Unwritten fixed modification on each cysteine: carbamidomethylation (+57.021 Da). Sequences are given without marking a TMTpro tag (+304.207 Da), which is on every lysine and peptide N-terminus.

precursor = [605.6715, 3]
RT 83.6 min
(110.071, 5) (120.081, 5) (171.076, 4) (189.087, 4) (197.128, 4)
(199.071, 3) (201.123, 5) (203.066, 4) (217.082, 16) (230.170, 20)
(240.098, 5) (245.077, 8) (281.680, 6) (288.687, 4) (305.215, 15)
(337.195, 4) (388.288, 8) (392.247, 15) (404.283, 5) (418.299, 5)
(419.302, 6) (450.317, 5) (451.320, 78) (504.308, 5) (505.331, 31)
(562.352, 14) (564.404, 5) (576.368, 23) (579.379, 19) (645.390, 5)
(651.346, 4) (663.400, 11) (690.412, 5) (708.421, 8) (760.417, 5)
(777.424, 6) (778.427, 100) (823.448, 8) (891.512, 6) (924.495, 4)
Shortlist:
- SLASDITDEQK (prob. 99%)
Modifications: only the fixed ones
Intensity explained: 78%
Cleavages seen: 10 of 10
Protein match: Ribosyldihydronicotinamide dehydrogenase [quinone] (NQO2, P16083)
Residues: 80-90
Neutral mass: 1813.993 Da
Order not shown by the fragments: none
Annotation:
189.087 int TD-28
199.071 int TD-18
203.066 int SD
217.082 int TD
245.077 int DE
281.680 y2-17^2
305.215 tag ion
392.247 b1
451.320 y1
505.331 b2
562.352 y2-17
576.368 b3
579.379 y2
645.390 b4-18
663.400 b4
690.412 y3-18
708.421 y3
760.417 b5-18
778.427 b5
823.448 y4
891.512 b6
924.495 y5

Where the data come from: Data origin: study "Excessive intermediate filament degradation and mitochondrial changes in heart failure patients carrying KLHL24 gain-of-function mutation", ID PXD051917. The sample is from Homo sapiens. Digestion enzyme: trypsin. Acquired on Orbitrap Exploris 480 with HCD.